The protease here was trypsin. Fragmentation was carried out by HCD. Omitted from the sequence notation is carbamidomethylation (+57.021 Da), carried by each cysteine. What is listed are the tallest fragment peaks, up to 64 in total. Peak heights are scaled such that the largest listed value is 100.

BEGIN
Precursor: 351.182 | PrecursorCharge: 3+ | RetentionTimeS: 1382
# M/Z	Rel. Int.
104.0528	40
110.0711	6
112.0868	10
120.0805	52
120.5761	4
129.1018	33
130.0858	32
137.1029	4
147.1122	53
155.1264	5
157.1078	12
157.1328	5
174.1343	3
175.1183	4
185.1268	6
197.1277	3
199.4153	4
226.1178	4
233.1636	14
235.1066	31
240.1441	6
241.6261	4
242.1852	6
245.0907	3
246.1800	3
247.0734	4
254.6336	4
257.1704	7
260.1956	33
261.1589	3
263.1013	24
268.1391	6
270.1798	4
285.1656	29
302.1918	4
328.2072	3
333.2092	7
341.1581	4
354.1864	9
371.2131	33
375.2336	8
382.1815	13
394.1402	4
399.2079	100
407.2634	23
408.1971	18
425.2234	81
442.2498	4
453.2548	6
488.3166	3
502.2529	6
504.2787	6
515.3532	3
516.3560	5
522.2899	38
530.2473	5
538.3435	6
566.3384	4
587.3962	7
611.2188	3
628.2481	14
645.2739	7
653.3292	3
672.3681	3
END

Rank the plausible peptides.
RQNMDFLK, almost certain, 99%

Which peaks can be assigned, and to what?
- 104.05: immonium M
- 112.09: immonium R-NH3
- 120.08: immonium F
- 129.10: y1-H2O
- 130.09: y1-NH3
- 147.11: y1
- 233.16: int FL-CO
- 235.11: int DF-CO
- 242.19: y2-H2O
- 247.07: int MD
- 257.17: a2
- 260.20: y2
- 261.16: int FL
- 263.10: int DF
- 268.14: b2-NH3
- 285.17: b2
- 371.21: a3
- 382.18: b3-NH3
- 394.14: int MDF
- 399.21: b3
- 407.26: y3
- 502.25: a4
- 504.28: y4-H2O
- 522.29: y4
- 530.25: b4
- 628.25: b5-NH3
- 645.27: b5
- 653.33: y5